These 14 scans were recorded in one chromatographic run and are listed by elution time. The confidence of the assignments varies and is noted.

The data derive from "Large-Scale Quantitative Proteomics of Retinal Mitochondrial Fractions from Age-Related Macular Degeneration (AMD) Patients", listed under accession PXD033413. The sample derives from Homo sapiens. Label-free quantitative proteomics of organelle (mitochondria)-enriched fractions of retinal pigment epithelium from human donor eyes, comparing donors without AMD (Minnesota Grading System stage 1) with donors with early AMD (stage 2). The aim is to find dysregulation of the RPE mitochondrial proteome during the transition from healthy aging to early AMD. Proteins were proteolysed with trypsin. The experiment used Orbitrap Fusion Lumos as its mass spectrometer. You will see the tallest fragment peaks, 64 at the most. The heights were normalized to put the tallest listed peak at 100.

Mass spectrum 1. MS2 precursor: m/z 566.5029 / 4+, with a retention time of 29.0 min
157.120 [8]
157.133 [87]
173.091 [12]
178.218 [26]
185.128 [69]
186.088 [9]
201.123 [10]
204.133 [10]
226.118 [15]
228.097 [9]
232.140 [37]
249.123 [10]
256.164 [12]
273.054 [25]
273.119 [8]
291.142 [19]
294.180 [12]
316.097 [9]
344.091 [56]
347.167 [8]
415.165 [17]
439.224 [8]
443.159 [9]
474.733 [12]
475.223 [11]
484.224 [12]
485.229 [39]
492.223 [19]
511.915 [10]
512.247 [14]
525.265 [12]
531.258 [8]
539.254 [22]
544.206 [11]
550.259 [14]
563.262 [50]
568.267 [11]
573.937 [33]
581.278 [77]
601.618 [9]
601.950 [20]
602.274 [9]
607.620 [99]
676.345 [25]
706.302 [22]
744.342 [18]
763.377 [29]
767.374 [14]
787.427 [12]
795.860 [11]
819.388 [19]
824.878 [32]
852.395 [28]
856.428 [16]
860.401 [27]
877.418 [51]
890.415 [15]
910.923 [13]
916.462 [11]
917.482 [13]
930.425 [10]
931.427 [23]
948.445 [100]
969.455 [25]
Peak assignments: 232.140 (y2), 347.167 (y3), 484.224 (y4), 581.278 (y5), 291.142 (y5^2+), 744.342 (y6), 969.455 (y8), 485.229 (y8^2+), 767.374 (y13^2+), 511.915 (y13^3+), 824.878 (y14^2+), 550.259 (y14^3+), 860.401 (y15^2+), 573.937 (y15^3+), 910.923 (y16^2+), 607.620 (y16^3+), 273.054 (b2), 344.091 (b3), 443.159 (b4), 544.206 (b5), 563.262 (y5-H2O), 316.097 (a3), 415.165 (a4), 173.091 (internal TA), 201.123 (internal VT), 226.118 (internal PQ), 512.247 (y13^3+ 13C)
Best match: C(pyrocam)EAVTADSRPHSPQYPHDGR
Conf.: 75%
Lower-ranked matches: another sequence or form (25%)

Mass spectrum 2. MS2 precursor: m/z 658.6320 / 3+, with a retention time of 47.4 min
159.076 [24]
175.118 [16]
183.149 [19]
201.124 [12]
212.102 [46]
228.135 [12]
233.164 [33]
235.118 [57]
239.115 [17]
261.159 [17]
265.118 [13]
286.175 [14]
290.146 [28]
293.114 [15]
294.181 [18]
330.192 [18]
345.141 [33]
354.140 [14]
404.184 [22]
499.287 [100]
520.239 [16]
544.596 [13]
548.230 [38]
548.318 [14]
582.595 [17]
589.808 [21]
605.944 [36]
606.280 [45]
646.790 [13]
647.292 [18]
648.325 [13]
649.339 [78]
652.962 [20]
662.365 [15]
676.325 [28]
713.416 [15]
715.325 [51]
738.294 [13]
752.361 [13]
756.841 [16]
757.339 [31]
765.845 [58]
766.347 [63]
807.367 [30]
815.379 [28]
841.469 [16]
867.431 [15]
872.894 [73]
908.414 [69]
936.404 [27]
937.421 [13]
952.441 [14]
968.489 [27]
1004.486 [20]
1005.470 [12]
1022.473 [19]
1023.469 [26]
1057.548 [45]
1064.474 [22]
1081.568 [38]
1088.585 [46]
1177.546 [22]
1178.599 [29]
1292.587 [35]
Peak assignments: 175.118 (y1), 290.146 (y2), 548.230 (y4), 676.325 (y5), 807.367 (y6), 404.184 (y6^2+), 936.404 (y7), 1064.474 (y8), 1177.546 (y9), 1292.587 (y10), 646.790 (y10^2+), 715.325 (y11^2+), 765.845 (y12^2+), 815.379 (y13^2+), 872.894 (y14^2+), 908.414 (y15^2+), 605.944 (y15^3+), 159.076 (b2), 345.141 (b4), 756.841 (y12-H2O^2+), 757.339 (y12-NH3^2+), 212.102 (b3-H2O), 652.962 (precursor-NH3^3+), 201.124 (internal VT), 239.115 (internal TH), 354.140 (internal THD), 606.280 (y15^3+ 13C), 647.292 (y10^2+ 13C), 766.347 (y12^2+ 13C)
Best match: GTADVTHDLQEMKEES(fo)R
Conf.: 90%

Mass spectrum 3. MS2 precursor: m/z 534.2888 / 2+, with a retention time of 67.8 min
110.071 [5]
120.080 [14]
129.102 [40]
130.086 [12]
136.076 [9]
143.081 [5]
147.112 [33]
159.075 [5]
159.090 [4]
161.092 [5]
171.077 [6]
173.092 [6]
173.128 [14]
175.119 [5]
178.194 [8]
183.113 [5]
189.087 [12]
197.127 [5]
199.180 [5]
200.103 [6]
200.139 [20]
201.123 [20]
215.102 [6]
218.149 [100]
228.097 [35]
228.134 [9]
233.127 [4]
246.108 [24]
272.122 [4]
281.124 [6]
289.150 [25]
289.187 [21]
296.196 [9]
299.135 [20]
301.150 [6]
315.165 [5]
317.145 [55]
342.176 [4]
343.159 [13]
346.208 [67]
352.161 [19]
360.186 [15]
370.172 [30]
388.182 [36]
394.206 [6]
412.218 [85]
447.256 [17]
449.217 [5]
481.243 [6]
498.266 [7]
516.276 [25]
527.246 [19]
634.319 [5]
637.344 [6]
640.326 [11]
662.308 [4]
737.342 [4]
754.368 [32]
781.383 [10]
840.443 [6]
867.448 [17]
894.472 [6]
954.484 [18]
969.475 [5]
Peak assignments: 147.112 (y1), 218.149 (y2), 315.165 (y3), 412.218 (y4), 527.246 (y5), 640.326 (y6), 754.368 (y7), 867.448 (y8), 954.484 (y9), 201.123 (b2), 129.102 (y1-H2O), 130.086 (y1-NH3), 200.139 (y2-H2O), 394.206 (y4-H2O), 737.342 (y7-NH3), 183.113 (b2-H2O), 296.196 (b3-H2O), 173.128 (a2), 343.159 (internal NID)
Best match: LSLNIDPD(-h2o)AK
Conf.: 90%

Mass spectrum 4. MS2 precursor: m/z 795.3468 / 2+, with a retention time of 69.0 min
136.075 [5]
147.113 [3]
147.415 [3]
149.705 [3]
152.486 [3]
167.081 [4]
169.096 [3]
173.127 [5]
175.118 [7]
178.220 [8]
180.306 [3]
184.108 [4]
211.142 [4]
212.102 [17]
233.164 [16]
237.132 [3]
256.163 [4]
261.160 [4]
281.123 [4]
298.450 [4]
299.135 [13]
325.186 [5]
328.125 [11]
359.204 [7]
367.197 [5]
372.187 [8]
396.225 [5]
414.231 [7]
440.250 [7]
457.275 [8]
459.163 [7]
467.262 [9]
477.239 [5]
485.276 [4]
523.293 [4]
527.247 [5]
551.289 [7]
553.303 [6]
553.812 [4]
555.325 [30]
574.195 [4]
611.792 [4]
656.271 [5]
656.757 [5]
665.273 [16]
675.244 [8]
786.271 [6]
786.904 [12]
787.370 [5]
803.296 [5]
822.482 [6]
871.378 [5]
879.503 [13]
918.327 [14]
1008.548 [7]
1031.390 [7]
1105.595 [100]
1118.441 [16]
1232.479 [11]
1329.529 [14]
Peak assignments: 328.125 (y3), 459.163 (y4), 574.195 (y5), 675.244 (y6), 803.296 (y7), 918.327 (y8), 1031.390 (y9), 1118.441 (y10), 1232.479 (y11), 1329.529 (y12), 665.273 (y12^2+), 261.160 (b2), 786.271 (y7-NH3), 656.271 (y12-H2O^2+), 656.757 (y12-NH3^2+), 233.164 (a2), 281.123 (internal PNS-H2O), 299.135 (internal PNS), 527.247 (internal PNSLD)
Best match: LFPNSLDQTDMHGD
Conf.: 99%

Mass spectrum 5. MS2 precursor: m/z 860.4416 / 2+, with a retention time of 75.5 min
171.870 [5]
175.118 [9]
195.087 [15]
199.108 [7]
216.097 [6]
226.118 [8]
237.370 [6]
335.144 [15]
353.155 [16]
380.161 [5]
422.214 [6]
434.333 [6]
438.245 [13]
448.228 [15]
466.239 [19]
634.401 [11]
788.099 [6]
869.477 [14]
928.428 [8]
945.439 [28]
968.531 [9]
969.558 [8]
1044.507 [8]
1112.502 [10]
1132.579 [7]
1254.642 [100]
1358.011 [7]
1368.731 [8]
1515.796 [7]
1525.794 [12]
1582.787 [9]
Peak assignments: 175.118 (y1), 945.439 (y8), 1044.507 (y9), 1254.642 (y11), 1525.794 (y14), 195.087 (b2), 353.155 (b4), 466.239 (b5), 335.144 (b4-H2O), 448.228 (b5-H2O), 438.245 (a5), 199.108 (internal PT), 216.097 (internal GGT)
Best match: HGGTIPIVPTAEFQD(-h2o)R
Conf.: 25%
Lower-ranked matches: HGGTIPIVPT(-h2o)AEFQDR (10%); another sequence or form (65%)
Positional isomers that this scan does not fully resolve.

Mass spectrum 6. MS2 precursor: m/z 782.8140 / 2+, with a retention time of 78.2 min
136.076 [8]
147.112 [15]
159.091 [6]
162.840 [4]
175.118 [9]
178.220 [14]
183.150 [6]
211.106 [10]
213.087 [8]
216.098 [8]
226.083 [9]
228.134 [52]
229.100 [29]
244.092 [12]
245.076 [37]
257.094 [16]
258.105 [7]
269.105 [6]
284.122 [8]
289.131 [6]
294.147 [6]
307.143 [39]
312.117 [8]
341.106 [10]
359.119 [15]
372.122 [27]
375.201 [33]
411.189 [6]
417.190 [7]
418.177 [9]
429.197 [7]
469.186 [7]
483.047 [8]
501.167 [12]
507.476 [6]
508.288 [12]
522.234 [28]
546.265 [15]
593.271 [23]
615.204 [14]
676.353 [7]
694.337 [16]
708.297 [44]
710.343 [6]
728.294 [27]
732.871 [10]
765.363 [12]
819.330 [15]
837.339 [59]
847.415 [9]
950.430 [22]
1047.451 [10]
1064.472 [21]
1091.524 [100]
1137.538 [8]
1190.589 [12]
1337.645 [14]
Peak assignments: 147.112 (y1), 307.143 (y2), 522.234 (y4), 593.271 (y5), 708.297 (y6), 837.339 (y7), 950.430 (y8), 1064.472 (y9), 257.094 (b2), 372.122 (b3), 501.167 (b4), 615.204 (b5), 728.294 (b6), 289.131 (y2-H2O), 417.190 (y3-H2O), 418.177 (y3-NH3), 819.330 (y7-H2O), 1047.451 (y9-NH3), 229.100 (a2), 216.098 (internal SQ), 226.083 (internal EN-H2O), 228.134 (internal NL), 244.092 (internal EN), 245.076 (internal DE), 341.106 (internal DEN-H2O), 359.119 (internal DEN), 429.197 (internal LEDA)
Best match: C(pyrocam)LDENLEDASQC(cam)K
Conf.: 75%
Lower-ranked matches: another sequence or form (25%)

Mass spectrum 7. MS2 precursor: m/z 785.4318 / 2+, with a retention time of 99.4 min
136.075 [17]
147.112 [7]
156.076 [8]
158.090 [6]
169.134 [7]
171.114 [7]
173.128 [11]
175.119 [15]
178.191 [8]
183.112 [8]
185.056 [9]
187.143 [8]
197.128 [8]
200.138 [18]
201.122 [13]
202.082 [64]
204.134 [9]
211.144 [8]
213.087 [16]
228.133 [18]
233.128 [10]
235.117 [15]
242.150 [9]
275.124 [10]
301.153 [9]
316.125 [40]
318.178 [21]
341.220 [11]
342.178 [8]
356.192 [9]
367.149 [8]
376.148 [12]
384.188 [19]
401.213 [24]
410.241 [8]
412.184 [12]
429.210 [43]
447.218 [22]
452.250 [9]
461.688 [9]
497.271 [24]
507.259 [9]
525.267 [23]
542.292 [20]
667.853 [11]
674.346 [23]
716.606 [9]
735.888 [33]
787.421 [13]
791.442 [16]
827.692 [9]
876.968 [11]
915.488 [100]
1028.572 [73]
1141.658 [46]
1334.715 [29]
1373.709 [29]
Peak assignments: 147.112 (y1), 204.134 (y2), 318.178 (y3), 447.218 (y4), 674.346 (y6), 915.488 (y9), 1028.572 (y10), 1141.658 (y11), 202.082 (b2), 316.125 (b3), 429.210 (b4), 542.292 (b5), 301.153 (y3-NH3), 185.056 (b2-NH3), 412.184 (b4-NH3), 525.267 (b5-NH3), 401.213 (a4), 171.114 (internal IG), 200.138 (internal NL-CO), 228.133 (internal NL), 242.150 (internal IGA), 341.220 (internal NLL), 342.178 (internal NNL), 356.192 (internal GAIN)
Best match: SNNLLIGAINIENGK
Conf.: 99%

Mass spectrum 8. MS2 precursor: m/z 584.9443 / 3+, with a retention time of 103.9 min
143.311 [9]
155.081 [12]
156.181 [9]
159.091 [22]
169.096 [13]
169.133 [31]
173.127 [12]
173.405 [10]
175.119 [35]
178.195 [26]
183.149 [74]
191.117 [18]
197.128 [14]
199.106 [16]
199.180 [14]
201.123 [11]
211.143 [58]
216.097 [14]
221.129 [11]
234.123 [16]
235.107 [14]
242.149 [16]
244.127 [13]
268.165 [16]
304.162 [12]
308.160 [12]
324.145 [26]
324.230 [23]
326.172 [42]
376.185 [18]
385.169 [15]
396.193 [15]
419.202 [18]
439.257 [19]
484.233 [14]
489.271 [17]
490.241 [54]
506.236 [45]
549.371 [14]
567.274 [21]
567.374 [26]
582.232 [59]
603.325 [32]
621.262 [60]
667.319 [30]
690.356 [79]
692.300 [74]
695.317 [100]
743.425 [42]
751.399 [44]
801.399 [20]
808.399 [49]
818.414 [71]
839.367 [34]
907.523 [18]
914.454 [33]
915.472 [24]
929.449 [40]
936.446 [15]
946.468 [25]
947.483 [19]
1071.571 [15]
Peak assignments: 175.119 (y1), 419.202 (y3), 506.236 (y4), 621.262 (y5), 692.300 (y6), 839.367 (y7), 169.096 (b2), 268.165 (b3), 751.399 (b8), 914.454 (b9), 385.169 (internal PTGE)
Best match: APVPTGEVYFADSFD(-h2o)R
Conf.: 85%
Lower-ranked matches: another sequence or form (15%)

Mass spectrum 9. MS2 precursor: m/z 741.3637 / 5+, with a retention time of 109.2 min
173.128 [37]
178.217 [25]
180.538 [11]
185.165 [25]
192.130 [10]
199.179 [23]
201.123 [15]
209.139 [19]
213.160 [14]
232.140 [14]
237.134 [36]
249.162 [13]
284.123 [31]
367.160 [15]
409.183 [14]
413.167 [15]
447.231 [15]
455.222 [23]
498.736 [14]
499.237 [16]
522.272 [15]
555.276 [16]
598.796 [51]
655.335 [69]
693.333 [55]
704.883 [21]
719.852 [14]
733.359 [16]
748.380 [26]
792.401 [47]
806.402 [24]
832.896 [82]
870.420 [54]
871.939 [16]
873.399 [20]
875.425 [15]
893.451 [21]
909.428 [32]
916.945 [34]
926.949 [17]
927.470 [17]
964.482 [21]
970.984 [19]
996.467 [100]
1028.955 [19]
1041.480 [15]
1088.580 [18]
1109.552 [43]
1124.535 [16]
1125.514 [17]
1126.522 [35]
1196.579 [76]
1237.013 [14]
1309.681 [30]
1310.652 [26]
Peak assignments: 232.140 (y2), 909.428 (y8), 455.222 (y8^2+), 996.467 (y9), 498.736 (y9^2+), 1109.552 (y10), 555.276 (y10^2+), 1196.579 (y11), 598.796 (y11^2+), 1309.681 (y12), 655.335 (y12^2+), 704.883 (y13^2+), 748.380 (y14^2+), 870.420 (y16^2+), 926.949 (y17^2+), 875.425 (y25^3+), 237.134 (b2), 409.183 (b4), 522.272 (b5), 693.333 (b7), 792.401 (b8), 893.451 (b9), 447.231 (b9^2+), 964.482 (b10), 832.896 (b17^2+), 916.945 (b19-H2O^2+), 209.139 (a2), 173.128 (internal VT-CO), 185.165 (internal VI-CO), 201.123 (internal VT), 213.160 (internal VI), 499.237 (y9^2+ 13C)
Best match: HVGDLGNVTADKDGVADVSIEDSVISLSGD(-h2o)HC(cam)IIGR
Conf.: 85%
Lower-ranked matches: another sequence or form (15%)

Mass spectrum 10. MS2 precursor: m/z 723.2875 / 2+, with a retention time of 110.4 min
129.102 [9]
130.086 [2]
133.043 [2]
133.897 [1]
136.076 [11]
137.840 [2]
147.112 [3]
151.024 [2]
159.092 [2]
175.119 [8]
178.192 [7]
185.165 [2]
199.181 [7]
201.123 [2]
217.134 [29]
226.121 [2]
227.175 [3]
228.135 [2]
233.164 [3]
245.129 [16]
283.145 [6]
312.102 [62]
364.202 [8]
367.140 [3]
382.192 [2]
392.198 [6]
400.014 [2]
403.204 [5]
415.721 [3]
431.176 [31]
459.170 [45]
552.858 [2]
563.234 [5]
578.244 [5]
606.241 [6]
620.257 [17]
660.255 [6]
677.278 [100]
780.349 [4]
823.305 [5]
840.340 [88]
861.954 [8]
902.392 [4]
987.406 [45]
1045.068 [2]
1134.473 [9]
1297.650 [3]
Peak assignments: 175.119 (y1), 403.204 (y4), 563.234 (y5), 620.257 (y6), 677.278 (y7), 840.340 (y8), 987.406 (y9), 1134.473 (y10), 312.102 (b3), 459.170 (b4), 606.241 (b5), 660.255 (y7-NH3), 823.305 (y8-NH3), 431.176 (a4), 578.244 (a5), 217.134 (internal PF-CO), 245.129 (internal PF), 392.198 (internal PFF), 133.043 (imm(C(cam))), 136.076 (imm(Y))
Best match: C(pyrocam)APFFYGGC(cam)GGNR
Conf.: 70%
Lower-ranked matches: another sequence or form (30%)

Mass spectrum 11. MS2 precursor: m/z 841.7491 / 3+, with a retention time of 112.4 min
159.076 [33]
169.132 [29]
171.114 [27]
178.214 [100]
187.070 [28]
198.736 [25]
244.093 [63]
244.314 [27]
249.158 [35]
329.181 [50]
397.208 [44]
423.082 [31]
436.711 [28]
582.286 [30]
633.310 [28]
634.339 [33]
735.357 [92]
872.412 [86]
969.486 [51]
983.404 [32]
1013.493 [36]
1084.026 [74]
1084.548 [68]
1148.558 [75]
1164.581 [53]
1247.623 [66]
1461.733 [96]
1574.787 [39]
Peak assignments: 735.357 (y6), 872.412 (y7), 436.711 (y7^2+), 1148.558 (y9), 1247.623 (y10), 1461.733 (y12), 1574.787 (y13), 969.486 (y16^2+), 1084.026 (y19^2+), 187.070 (b2), 244.093 (b3), 159.076 (a2), 171.114 (internal GI)
Best match: GEGIAASPEHIDVVYLHGYGWPR
Conf.: 90%

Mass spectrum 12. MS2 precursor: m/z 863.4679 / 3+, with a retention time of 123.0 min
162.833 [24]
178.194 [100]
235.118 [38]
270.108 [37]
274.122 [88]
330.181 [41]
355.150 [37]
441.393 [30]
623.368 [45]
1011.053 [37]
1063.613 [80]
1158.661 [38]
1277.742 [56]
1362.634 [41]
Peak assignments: 1063.613 (y9), 1277.742 (y11), 274.122 (b2)
Best match: LC(cam)FLDKVEPHATIAEIKNLFTK as its M+1 isotope
Conf.: 60%
Lower-ranked matches: another sequence or form (40%)

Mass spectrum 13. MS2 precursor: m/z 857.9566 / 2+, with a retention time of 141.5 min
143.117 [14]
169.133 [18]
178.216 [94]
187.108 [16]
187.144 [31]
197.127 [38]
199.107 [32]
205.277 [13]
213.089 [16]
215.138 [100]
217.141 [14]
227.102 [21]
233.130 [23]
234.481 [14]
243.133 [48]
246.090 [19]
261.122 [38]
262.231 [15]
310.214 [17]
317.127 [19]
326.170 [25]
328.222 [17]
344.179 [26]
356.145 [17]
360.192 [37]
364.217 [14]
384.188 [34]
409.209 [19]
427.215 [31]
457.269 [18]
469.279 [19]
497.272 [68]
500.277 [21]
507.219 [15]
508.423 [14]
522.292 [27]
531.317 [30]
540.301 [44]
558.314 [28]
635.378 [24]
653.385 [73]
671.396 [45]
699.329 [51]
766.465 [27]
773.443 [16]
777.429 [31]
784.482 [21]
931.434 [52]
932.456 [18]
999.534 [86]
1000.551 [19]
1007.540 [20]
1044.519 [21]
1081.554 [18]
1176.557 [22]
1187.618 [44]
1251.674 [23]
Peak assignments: 931.434 (y9), 1044.519 (y10), 215.138 (b2), 344.179 (b3), 558.314 (b5), 671.396 (b6), 784.482 (b7), 197.127 (b2-H2O), 326.170 (b3-H2O), 427.215 (b4-H2O), 540.301 (b5-H2O), 653.385 (b6-H2O), 766.465 (b7-H2O), 187.144 (a2), 310.214 (internal TLL-H2O), 328.222 (internal TLL), 384.188 (internal PTAN), 497.272 (internal PTANI)
Best match: TLETLLLPTANISDVD
Conf.: 90%

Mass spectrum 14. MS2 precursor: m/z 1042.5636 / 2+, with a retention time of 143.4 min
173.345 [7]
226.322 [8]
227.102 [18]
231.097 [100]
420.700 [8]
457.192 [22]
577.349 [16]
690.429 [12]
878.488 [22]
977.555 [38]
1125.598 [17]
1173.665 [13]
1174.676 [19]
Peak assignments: 231.097 (y2), 457.192 (y4), 577.349 (b6), 690.429 (b7), 878.488 (b9), 977.555 (b10), 1173.665 (b12), 227.102 (internal PE), 1174.676 (b12 13C)
Best match: AVVHGILMGVPVPFPIPEPD
Conf.: 90%